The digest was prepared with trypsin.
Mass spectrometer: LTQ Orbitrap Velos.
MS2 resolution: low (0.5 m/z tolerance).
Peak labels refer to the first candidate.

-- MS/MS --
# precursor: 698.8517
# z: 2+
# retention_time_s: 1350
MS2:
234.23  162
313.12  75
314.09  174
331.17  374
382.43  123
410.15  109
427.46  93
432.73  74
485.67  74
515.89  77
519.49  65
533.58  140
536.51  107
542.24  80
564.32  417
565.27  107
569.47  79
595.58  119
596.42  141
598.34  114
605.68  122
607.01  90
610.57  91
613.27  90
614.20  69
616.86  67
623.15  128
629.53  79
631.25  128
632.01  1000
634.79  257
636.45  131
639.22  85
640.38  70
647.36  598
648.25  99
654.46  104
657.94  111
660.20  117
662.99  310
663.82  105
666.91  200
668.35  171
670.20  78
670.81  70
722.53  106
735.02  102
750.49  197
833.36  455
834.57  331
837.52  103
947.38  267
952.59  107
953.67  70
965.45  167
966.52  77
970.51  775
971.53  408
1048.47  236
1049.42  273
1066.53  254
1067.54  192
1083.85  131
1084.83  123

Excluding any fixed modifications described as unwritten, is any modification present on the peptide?
No, none.

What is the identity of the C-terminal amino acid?
The residue is lysine (K).

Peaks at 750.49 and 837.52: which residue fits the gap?
Gap 87.03: serine (S), residue mass 87.03.

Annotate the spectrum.
234.23  y2 +SK
331.17  y3 +P
647.36  y6 +SQT
833.36  y7 +W
970.51  y8 +H
485.67  y8++
314.09  b4
564.32  b6 +IH
750.49  b7 +W
837.52  b8 +S
965.45  b9 +Q
1066.53  b10 +T
313.12  y3-H2O
410.15  b5-NH3
947.38  b9-H2O
1048.47  b10-H2O
1049.42  b10-NH3
565.27  b6 isotope
648.25  y6 isotope
966.52  b9 isotope
971.53  y8 isotope
1067.54  b10 isotope

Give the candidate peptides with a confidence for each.
AGGQIHWSQTPSK, near certain, 99%